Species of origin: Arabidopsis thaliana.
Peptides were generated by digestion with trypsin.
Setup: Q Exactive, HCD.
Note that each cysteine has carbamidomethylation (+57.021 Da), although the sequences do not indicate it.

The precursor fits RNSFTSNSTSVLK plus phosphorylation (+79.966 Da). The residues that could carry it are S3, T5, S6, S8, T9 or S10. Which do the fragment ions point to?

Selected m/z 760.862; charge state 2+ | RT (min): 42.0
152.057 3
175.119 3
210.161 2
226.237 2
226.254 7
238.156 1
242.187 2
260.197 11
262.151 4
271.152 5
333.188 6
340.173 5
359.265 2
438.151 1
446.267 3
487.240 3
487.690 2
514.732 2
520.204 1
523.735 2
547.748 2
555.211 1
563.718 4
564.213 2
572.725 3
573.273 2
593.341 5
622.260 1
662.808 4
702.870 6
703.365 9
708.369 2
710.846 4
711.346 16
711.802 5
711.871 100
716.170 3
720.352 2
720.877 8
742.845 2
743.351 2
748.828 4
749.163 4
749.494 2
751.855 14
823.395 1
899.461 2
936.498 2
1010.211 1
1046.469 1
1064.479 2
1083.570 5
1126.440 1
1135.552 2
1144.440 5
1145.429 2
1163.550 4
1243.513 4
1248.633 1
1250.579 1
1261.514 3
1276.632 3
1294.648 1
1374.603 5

The site of modification is S3; the peptide is RNS(ph)FTSNSTSVLK. When tested against b3 at 438.151, y9 at 936.498 and y10 at 1083.570, the placement at S3 holds and the placement at T5 does not. Placement on S3 fits b3 at 438.151, y9 at 936.498 and y10 at 1083.570; placement on S6 does not. Judged by b3 at 438.151, y9 at 936.498 and y10 at 1083.570, the fit is to S3 and not to S8.

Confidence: 99%
Labelled peaks: 242.187 y2-H2O; 260.197 y2; 271.152 b2; 340.173 b3-H3PO4; 359.265 y3; 438.151 b3; 487.240 b4-H3PO4; 487.690 b8++; 572.725 b10-H2O++; 622.260 b11-H2O++; 711.871 parent-H3PO4++; 751.855 parent-H2O++; 936.498 y9; 1064.479 b10-H3PO4; 1083.570 y10; 1144.440 b10-H2O; 1145.429 b10-NH3; 1163.550 b11-H3PO4; 1243.513 b11-H2O; 1250.579 y11; 1261.514 b11; 1276.632 b12-H3PO4; 1374.603 b12